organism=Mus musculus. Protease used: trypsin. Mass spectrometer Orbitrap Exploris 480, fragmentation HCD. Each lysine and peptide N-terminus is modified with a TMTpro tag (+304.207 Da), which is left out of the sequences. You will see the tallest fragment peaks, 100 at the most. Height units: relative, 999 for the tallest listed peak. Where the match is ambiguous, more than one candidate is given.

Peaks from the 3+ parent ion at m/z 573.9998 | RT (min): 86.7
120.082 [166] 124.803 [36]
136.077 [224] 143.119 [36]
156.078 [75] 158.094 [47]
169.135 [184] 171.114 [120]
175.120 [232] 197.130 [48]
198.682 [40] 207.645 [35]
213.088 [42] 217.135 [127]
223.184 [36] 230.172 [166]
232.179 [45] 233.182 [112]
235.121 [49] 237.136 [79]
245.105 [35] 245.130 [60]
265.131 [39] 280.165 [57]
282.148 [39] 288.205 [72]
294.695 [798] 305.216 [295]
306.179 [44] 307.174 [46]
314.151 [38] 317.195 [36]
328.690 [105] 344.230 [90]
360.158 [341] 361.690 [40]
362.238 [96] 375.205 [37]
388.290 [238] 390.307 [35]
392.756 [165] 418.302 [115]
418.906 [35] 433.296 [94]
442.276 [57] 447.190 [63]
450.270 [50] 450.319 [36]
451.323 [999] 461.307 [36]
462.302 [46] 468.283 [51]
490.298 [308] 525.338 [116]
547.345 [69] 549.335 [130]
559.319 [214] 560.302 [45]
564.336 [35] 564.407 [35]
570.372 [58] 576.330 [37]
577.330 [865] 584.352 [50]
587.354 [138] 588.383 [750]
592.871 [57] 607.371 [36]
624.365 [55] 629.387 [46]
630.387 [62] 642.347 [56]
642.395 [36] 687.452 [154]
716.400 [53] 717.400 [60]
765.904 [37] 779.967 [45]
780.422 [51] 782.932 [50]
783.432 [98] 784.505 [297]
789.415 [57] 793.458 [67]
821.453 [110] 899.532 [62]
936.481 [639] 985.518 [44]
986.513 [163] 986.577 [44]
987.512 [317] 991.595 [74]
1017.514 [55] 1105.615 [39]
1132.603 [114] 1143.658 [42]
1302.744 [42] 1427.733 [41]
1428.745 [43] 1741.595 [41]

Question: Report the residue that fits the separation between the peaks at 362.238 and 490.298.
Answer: The residue mass of glutamine (Q) is 128.059, which matches the gap of 128.060.

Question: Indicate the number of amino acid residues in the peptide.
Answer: Number of residues: 10.

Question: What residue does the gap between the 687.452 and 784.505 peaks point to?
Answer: The residue mass of proline (P) is 97.053, which matches the gap of 97.053.

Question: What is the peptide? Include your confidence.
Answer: GQSPFDPVHK
ID confidence: very strong, 99%

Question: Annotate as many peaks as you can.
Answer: 120.082 (imm F); 169.135 (internal PV-CO); 197.130 (internal PV); 213.088 (internal DP); 217.135 (internal PF-CO); 237.136 (internal VH); 245.130 (internal PF); 294.695 (y2++); 305.216 (intact tag); 344.230 (y3++); 360.158 (internal PFD); 362.238 (b1+); 392.756 (y4++); 447.190 (internal SPFD); 450.270 (y5++); 451.323 (y1+); 462.302 (a2+); 490.298 (b2+); 549.335 (a3+); 559.319 (b3-H2O+); 560.302 (b3-NH3+); 570.372 (y2-H2O+); 577.330 (b3+); 588.383 (y2+); 687.452 (y3+); 784.505 (y4+); 793.458 (a5+); 821.453 (b5+); 899.532 (y5+); 936.481 (b6+); 1132.603 (b8+); 1143.658 (y7+)

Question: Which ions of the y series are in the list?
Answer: y1, y2, y3, y4, y5 and y7.

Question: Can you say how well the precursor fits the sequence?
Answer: By calculation the m/z is 573.9940, which means an error of +10.1 ppm.

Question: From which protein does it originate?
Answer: Semaphorin-4A (Sema4a, Q62178), residues 174 to 183.

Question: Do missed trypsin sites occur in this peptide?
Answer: Zero.